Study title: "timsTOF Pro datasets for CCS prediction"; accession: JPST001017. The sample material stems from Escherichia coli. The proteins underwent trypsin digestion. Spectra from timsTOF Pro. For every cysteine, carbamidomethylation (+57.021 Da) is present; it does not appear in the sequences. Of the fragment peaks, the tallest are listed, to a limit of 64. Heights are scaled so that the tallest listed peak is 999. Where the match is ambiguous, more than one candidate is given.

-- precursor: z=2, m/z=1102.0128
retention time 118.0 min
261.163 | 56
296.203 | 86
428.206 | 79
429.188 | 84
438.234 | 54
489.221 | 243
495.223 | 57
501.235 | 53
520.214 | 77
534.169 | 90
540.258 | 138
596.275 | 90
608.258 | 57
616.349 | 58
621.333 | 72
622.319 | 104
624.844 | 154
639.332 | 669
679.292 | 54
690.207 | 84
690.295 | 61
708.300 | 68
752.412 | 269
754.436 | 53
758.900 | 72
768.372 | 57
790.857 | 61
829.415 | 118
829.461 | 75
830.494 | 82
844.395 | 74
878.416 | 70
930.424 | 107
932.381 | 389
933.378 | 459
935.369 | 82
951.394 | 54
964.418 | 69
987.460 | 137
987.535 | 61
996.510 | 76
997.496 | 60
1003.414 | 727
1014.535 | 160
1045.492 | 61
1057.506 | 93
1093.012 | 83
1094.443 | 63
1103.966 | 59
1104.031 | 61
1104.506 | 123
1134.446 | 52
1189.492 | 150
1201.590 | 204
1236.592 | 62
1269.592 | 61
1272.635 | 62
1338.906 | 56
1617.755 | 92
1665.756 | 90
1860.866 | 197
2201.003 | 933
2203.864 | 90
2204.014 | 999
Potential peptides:
#1 DDLPVVIDFWAPWCGPCR (prob. 0.90)
Mods: only the fixed ones
Precursor error: +3.8 ppm
Backbone bonds with an ion: 8 of 17
Source protein: Thioredoxin 2 (trxC, P0AGG6)
Species: Escherichia coli
Identified fragments: 1003.414: y8; 639.332: b6; 933.378: y7 13C; 932.381: y7; 752.412: b7; 489.221: y4; 1189.492: y9; 540.258: b5; 930.424: y15++; 1093.012: precursor-H2O++; 520.214: internal DFWA; 996.510: b9-H2O; 621.333: b6-H2O